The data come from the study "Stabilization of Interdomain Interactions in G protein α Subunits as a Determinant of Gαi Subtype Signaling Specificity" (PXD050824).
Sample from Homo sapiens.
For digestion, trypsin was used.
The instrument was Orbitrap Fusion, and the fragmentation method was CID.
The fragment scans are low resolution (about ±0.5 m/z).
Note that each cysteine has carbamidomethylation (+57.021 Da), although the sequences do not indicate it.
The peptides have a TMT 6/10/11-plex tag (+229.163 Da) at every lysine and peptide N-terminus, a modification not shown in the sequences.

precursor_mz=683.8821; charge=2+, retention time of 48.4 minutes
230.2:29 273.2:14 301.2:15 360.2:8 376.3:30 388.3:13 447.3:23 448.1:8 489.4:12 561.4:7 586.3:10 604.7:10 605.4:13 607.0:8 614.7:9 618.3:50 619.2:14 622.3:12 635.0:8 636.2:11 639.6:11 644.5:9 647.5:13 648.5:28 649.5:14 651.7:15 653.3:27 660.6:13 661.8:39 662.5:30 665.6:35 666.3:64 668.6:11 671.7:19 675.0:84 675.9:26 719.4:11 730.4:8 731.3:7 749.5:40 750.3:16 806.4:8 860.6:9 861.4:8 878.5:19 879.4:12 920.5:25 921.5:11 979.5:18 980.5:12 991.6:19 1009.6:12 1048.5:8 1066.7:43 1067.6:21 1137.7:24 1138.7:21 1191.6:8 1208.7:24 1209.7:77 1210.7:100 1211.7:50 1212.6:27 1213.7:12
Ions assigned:
376.3 y1 +K
447.3 y2 +A
561.4 y3 +N
648.5 y4 +S
749.5 y5 +T
878.5 y6 +E
979.5 y7 +T
1066.7 y8 +S
301.2 b1 +A
388.3 b2 +S
489.4 b3 +T
618.3 b4 +E
719.4 b5 +T
806.4 b6 +S
920.5 b7 +N
991.6 b8 +A
1048.5 y8-H2O
273.2 a1
360.2 a2
675.0 p-H2O^2+
448.1 y2 isotope
619.2 b4 isotope
649.5 y4 isotope
750.3 y5 isotope
879.4 y6 isotope
921.5 b7 isotope
980.5 y7 isotope
1067.6 y8 isotope
Likeliest peptide: ASTETSNAK
Assignment confidence: 99%
Modifications: only the fixed ones | Monoisotopic mass: 1365.7506 Da | Precursor mass error: -0.7 ppm | Bonds covered: 8 of 8 | Protein match: Biorientation of chromosomes in cell division protein 1-like 1 (BOD1L1, Q8NFC6) | Observed mass: 1365.750 Da | Residues the ladder does not order: none